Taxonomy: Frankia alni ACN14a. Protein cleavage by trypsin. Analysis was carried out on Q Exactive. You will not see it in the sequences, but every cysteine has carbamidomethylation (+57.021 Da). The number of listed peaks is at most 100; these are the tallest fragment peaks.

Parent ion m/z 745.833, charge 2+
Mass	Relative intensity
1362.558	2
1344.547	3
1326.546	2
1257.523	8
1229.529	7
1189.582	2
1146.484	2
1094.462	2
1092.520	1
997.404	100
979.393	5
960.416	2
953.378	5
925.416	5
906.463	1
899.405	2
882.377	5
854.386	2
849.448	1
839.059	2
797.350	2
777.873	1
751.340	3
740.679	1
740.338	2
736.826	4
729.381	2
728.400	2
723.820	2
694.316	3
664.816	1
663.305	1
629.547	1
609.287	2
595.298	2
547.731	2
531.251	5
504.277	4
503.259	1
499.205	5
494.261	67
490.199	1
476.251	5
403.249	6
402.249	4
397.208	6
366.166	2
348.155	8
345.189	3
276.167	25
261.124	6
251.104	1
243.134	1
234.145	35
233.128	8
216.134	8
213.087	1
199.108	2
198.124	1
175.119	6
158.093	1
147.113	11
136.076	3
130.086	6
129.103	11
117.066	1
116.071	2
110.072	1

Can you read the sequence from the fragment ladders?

Given a precursor m/z of 745.833 and a charge of 2+, the neutral mass equals 1489.651 Da.

y ladder (C-terminus first), start = water + proton (19.018):
y1 147.113: +128.095 = K
y2 234.145: +87.032 = S
y3 397.208: +163.063 = Y
y4 494.261: +97.053 = P
y5 609.287: +115.026 = D
y6 740.338: +131.051 = M
y7 797.350: +57.012 = G
y8 960.416: +163.066 = Y
y ion 1146.484: +186.068 = a gap (could be W, or A + D, or E + G, in either order)
Subtract the last y ion from the whole peptide (MH+): 344.17 = a stretch that the mass alone does not identify

The b ladder begins at 1.007 (a proton) and is read from the N-terminus:
b ion 345.189: +344.182 = a stretch that the mass alone does not identify
b ion 531.251: +186.062 = a gap (could be W, or A + D, or E + G, in either order)
b ion 694.316: +163.065 = Y
b ion 751.340: +57.024 = G
b ion 882.377: +131.037 = M
b ion 997.404: +115.027 = D
b ion 1094.462: +97.058 = P
b ion 1257.523: +163.061 = Y
b ion 1344.547: +87.024 = S
Between the last b ion and the whole peptide (MH+ - H2O): 128.10 = K

Reading, N- to C-terminus: [gap 344.182][gap 186.062]YGMDPYSK (unresolved stretches are given as masses).

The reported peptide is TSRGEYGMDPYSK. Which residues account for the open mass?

The gap of 344.182 is TSR, calculated 344.181.
The gap of 186.062 is GE, calculated 186.064.
The whole peptide comes to 1489.651 Da, against 1489.651 measured.

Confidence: confident, 99%
Peak assignments: 147.113: y_1; 234.145: y_2; 397.208: y_3; 494.261: y_4; 609.287: y_5; 740.338: y_6; 797.350: y_7; 960.416: y_8; 1146.484: y_10; 345.189: b_3; 531.251: b_5; 694.316: b_6; 751.340: b_7; 882.377: b_8; 997.404: b_9; 499.205: b_9²⁺; 1094.462: b_10; 547.731: b_10²⁺; 1257.523: b_11; 1344.547: b_12; 129.103: y_1-H2O; 130.086: y_1-NH3; 216.134: y_2-H2O; 476.251: y_4-H2O; 979.393: b_9-H2O; 490.199: b_9-H2O²⁺; 1326.546: b_12-H2O; 503.259: a_5; 854.386: a_8; 1229.529: a_11; 736.826: prec-H2O²⁺; 213.087: internal DP; 233.128: internal PY-CO; 251.104: internal YS; 261.124: internal PY; 348.155: internal PYS; 136.076: Y immonium